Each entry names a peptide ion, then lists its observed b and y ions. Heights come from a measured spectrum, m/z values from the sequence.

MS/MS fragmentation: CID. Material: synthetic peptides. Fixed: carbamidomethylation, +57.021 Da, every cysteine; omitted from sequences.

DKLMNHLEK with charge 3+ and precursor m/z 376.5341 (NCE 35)
147.1128(123) = y1
179.1103(2) = b3++
195.1234(8) = y3++
244.1292(92) = b2
263.6528(130) = y4++
276.1554(54) = y2
301.6520(8) = b5++
320.6743(97) = y5++
357.2133(73) = b3
386.1945(254) = y6++
389.2395(215) = y3
426.7234(54) = b7++
442.7366(1000) = y7++
488.2537(33) = b4
491.2448(382) = b8++
506.7841(61) = y8++
526.2984(98) = y4
602.2966(22) = b5
640.3413(146) = y5
739.3556(58) = b6
771.3818(40) = y6
852.4396(6) = b7
884.4658(1) = y7

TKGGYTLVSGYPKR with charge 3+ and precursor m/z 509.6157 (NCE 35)
152.1106(1) = y2++
175.1190(15) = y1
200.6370(10) = y3++
230.1499(88) = b2
254.1317(1) = b5++
282.1686(11) = y4++
287.1714(8) = b3
303.2139(5) = y2
310.6794(17) = y5++
344.1928(4) = b4
354.1954(100) = y6++
361.1976(18) = b7++
400.2667(119) = y3
403.7296(51) = y7++
410.7318(11) = b8++
454.2478(14) = b9++
460.2716(21) = y8++
482.7585(8) = b10++
563.3300(46) = y4
564.2902(20) = b11++
592.3271(37) = y10++
608.3038(26) = b6
620.3515(153) = y5
620.8379(153) = y11++
649.3486(1000) = y12++
676.8641(4) = b13++
707.3835(266) = y6
713.3961(19) = y13++
721.3879(105) = b7
806.4519(71) = y7
820.4564(38) = b8
907.4883(5) = b9
919.5359(14) = y8
964.5098(9) = b10
1020.5837(3) = y9
1127.5731(4) = b11
1297.6899(1) = y12

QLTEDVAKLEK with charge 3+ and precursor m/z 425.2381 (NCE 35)
147.1128(93) = y1
195.1234(7) = y3++
242.1499(75) = b2
259.1708(40) = y4++
276.1554(142) = y2
294.6894(126) = y5++
343.1976(10) = b3
344.2236(662) = y6++
389.2395(60) = y3
401.7371(472) = y7++
443.2375(8) = b8++
466.2584(502) = y8++
472.2402(9) = b4
499.7795(21) = b9++
516.7822(1000) = y9++
517.3344(699) = y4
564.3008(116) = b10++
573.3243(168) = y10++
587.2672(65) = b5
588.3715(116) = y5
686.3356(4) = b6
687.4399(21) = y6
757.3727(7) = b7
802.4669(8) = y7
931.5095(3) = y8

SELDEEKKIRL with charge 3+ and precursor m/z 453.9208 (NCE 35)
132.1019(1) = y1
201.1472(1) = y3++
217.0819(89) = b2
265.1947(2) = y4++
288.2030(5) = y2
329.2421(31) = y5++
330.1660(19) = b3
393.7634(10) = y6++
401.2871(11) = y3
416.1902(23) = b7++
445.1929(13) = b4
458.2847(15) = y7++
480.2376(1) = b8++
515.7982(163) = y8++
529.3820(14) = y4
572.3402(1000) = y9++
614.8303(4) = b10++
636.8615(33) = y10++
657.4770(3) = y5
703.2781(5) = b6
786.5196(2) = y6
831.3730(1) = b7
915.5622(1) = y7
959.4680(1) = b8
1030.5891(1) = y8

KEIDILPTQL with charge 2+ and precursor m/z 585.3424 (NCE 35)
258.1448(10) = b2
260.1605(33) = y2
300.1736(1) = b5++
356.7156(1) = b6++
361.2082(14) = y3
371.2289(40) = b3
405.2420(3) = b7++
455.7658(27) = b8++
458.2609(875) = y4
486.2558(22) = b4
519.7951(253) = b9++
571.3450(529) = y5
599.3399(517) = b5
684.4291(13) = y6
712.4240(1000) = b6
799.4560(26) = y7
809.4767(14) = b7
910.5244(63) = b8
912.5400(7) = y8
1038.5830(32) = b9
1041.5826(1) = y9

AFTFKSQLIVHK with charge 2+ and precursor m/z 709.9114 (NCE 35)
219.1128(113) = b2
284.1717(195) = y2
320.1605(102) = b3
369.2371(73) = y6++
383.2401(230) = y3
467.2289(246) = b4
496.3242(240) = y4
550.3348(175) = y9++
568.3292(169) = b10++
595.3239(360) = b5
600.8586(553) = y10++
609.4083(261) = y5
636.8586(613) = b11++
674.3928(799) = y11++
682.3559(840) = b6
737.4669(185) = y6
810.4145(164) = b7
824.4988(1000) = y7
923.4985(255) = b8
952.5938(311) = y8
1036.5826(280) = b9
1099.6622(225) = y9
1135.6510(749) = b10
1200.7100(107) = y10
1272.7100(230) = b11

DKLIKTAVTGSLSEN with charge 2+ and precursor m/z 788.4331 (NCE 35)
244.1292(27) = b2
262.1034(35) = y2
349.1354(22) = y3
357.2133(52) = b3
385.7422(11) = b7++
462.2195(31) = y4
470.2973(129) = b4
514.3110(20) = b10++
549.2515(27) = y5
557.8270(34) = b11++
598.3923(72) = b5
606.2729(70) = y6
610.3301(41) = y12++
614.3690(49) = b12++
657.8850(159) = b13++
666.8721(73) = y13++
699.4399(124) = b6
707.3206(385) = y7
722.4063(908) = b14++
730.9196(643) = y14++
770.4771(1000) = b7
806.3890(57) = y8
869.5455(214) = b8
877.4261(42) = y9
970.5931(150) = b9
978.4738(118) = y10
1027.6146(29) = b10
1106.5688(135) = y11
1114.6466(57) = b11
1219.6528(84) = y12
1227.7307(99) = b12
1314.7627(70) = b13
1332.7369(39) = y13
1443.8053(3) = b14

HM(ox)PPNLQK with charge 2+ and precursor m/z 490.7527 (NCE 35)
147.1128(19) = y1
240.1072(10) = b4++
275.1714(21) = y2
285.1016(404) = b2
297.1287(6) = b5++
300.1792(10) = y5++
348.7056(11) = y6++
353.6707(42) = b6++
388.2554(19) = y3
422.2233(270) = y7++
479.2071(110) = b4
502.2984(8) = y4
593.2501(46) = b5
599.3511(32) = y5
696.4039(1000) = y6
706.3341(53) = b6
834.3927(107) = b7
843.4393(143) = y7

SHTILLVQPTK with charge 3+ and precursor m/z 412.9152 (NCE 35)
124.5839(1) = y2++
147.1128(38) = y1
163.5766(1) = b3++
173.1103(427) = y3++
220.1186(9) = b4++
225.0982(11) = b2
237.1396(82) = y4++
248.1605(12) = y2
276.6606(108) = b5++
286.6738(550) = y5++
326.1459(42) = b3
333.2027(498) = b6++
343.2158(439) = y6++
345.2133(591) = y3
382.7369(1000) = b7++
399.7578(54) = y7++
439.2299(163) = b4
446.7662(300) = b8++
456.2999(179) = y8++
473.2718(780) = y4
495.2926(20) = b9++
506.8237(19) = y9++
545.8164(63) = b10++
552.3140(518) = b5
572.3402(789) = y5
575.3531(51) = y10++
665.3981(612) = b6
685.4243(223) = y6
764.4665(91) = b7
798.5084(1) = y7
892.5251(11) = b8

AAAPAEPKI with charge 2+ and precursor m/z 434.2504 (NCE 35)
132.1019(11) = y1
143.0815(131) = b2
214.1186(299) = b3
260.1969(10) = y2
279.1683(1) = y5++
311.1714(19) = b4
327.6947(709) = y6++
357.2496(142) = y3
363.2133(1000) = y7++
368.7030(44) = b8++
382.2085(35) = b5
398.7318(11) = y8++
486.2922(149) = y4
511.2511(120) = b6
557.3293(25) = y5
608.3038(8) = b7
654.3821(920) = y6
725.4192(257) = y7
736.3988(29) = b8
796.4564(8) = y8

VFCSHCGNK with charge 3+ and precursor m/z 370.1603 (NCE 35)
131.0815(5) = y2++
147.1128(36) = y1
239.6076(14) = y4++
247.1441(147) = b2
261.1557(6) = y2
308.1370(51) = y5++
316.1365(22) = b5++
318.1772(53) = y3
351.6530(75) = y6++
407.1747(29) = b3
424.6625(14) = b7++
431.6684(1000) = y7++
478.2079(34) = y4
481.6840(17) = b8++
494.2068(6) = b4
505.2026(852) = y8++
615.2668(16) = y5
631.2657(1) = b5
702.2988(13) = y6
791.2963(1) = b6
848.3178(1) = b7

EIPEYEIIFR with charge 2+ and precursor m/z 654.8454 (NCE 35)
243.1339(18) = b2
322.1874(33) = y2
340.1867(1) = b3
435.2714(38) = y3
469.2293(1) = b4
533.7820(1000) = y8++
548.3555(26) = y4
590.3240(1) = y9++
632.2926(10) = b5
677.3981(30) = y5
761.3352(3) = b6
840.4614(25) = y6
874.4193(5) = b7
969.5040(34) = y7
987.5034(11) = b8
1066.5568(166) = y8
1134.5718(4) = b9

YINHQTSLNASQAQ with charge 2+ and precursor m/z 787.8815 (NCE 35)
277.1547(6) = b2
346.1721(56) = y3
391.1976(12) = b3
422.7010(1) = b7++
433.2041(173) = y4
504.2412(109) = y5
528.2565(29) = b4
571.7831(51) = b10++
592.7864(11) = y11++
615.2991(18) = b11++
618.2842(362) = y6
649.8078(127) = y12++
656.3151(100) = b5
679.3284(179) = b12++
706.3499(663) = y13++
714.8469(1000) = b13++
731.3682(106) = y7
757.3628(172) = b6
818.4003(77) = y8
844.3948(97) = b7
919.4479(75) = y9
957.4789(600) = b8
1047.5065(28) = y10
1071.5217(307) = b9
1142.5588(490) = b10
1184.5654(24) = y11
1229.5909(189) = b11
1298.6084(24) = y12
1357.6495(331) = b12
1411.6924(59) = y13
1428.6866(217) = b13